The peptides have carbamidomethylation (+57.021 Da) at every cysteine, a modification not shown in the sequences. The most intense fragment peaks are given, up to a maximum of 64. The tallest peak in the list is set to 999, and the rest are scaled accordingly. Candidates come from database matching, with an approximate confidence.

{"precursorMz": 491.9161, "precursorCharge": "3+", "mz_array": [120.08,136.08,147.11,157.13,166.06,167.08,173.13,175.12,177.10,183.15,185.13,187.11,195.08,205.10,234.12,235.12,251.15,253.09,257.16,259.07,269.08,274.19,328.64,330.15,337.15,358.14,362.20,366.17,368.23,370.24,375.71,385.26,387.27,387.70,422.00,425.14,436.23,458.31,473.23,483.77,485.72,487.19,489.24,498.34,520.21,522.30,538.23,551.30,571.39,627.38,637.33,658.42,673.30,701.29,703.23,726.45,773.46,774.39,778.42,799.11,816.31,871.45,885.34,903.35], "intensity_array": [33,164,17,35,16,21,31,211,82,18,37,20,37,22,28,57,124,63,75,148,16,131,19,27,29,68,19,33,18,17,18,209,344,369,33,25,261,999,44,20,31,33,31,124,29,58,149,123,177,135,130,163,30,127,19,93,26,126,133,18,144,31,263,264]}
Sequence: LHDGDYDSLAIVR
Certainty: secure, 99%
Molecular formula: C64H100N18O22; Precursor error: +0.3 ppm; Explained intensity: 57%; Bond coverage: 10 of 12; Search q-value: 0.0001; From protein: Uncharacterized aarF domain-containing protein kinase 1 (LOC113497928, A0A7E5VYX2); Protein positions: 29-41; Taxon: Trichoplusia ni; Observed mass: 1472.726 Da
Ion assignments: 136.08 -> Y immonium, 157.13 -> internal LA-CO, 175.12 -> y1+, 185.13 -> internal LA, 251.15 -> b2+, 253.09 -> internal HD, 257.16 -> y2-NH3+, 274.19 -> y2+, 366.17 -> b3+, 370.24 -> y3-NH3+, 387.27 -> y3+, 425.14 -> internal HDGD, 458.31 -> y4+, 520.21 -> b5-H2O+, 538.23 -> b5+, 571.39 -> y5+, 658.42 -> y6+, 673.30 -> a6+, 701.29 -> b6+, 773.46 -> y7+, 816.31 -> b7+, 885.34 -> b8-H2O+, 903.35 -> b8+

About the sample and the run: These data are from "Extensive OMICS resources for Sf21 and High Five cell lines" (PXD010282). Organisms in this study: Spodoptera frugiperda and Trichoplusia ni. The sample: strain: High Five; material: cells; extract: tryptic peptides, high pH reversed-phase prefractionated; method: MaxQuant Andromeda peak list, HCD FTMS. Enzyme: trypsin. The peak lists were processed by MaxQuant, which moves fragments of known charge to their 1+ m/z.